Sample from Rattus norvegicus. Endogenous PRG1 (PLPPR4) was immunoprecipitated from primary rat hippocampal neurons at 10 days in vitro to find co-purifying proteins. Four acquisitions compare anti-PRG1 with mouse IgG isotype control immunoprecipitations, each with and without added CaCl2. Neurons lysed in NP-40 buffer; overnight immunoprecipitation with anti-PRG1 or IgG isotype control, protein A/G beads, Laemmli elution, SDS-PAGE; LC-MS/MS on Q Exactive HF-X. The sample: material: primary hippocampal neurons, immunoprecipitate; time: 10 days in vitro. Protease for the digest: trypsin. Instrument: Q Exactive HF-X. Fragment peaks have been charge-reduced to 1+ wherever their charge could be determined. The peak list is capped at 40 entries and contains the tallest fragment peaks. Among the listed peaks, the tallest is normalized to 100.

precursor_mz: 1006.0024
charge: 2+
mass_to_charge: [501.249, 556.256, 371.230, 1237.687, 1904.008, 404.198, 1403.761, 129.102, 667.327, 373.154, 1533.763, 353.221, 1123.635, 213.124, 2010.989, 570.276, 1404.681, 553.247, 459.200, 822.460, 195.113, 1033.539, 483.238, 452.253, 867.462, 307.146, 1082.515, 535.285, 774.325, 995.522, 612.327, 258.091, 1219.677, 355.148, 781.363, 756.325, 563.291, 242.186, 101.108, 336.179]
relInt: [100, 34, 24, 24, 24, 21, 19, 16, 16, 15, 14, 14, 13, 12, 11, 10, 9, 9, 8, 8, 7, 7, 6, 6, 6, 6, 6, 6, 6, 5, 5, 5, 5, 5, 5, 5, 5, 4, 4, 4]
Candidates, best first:
1) KLEPSGPISTINP(+15.99)C(+57.02)PPC(+57.02)K | 0.75
Matched peaks: 101.108 a1, 129.102 y1-H2O, 195.113 int. PP, 242.186 b2, 258.091 int. C(+57.02)P, 307.146 y2, 353.221 b3-H2O, 371.230 b3, 404.198 y3, 452.253 int. PSGPI, 483.238 y4-H2O, 501.249 y4, 612.327 b6, 774.325 y6, 822.460 b8, 1123.635 b11, 1219.677 b12-H2O, 1237.687 b12, 2010.989 precursor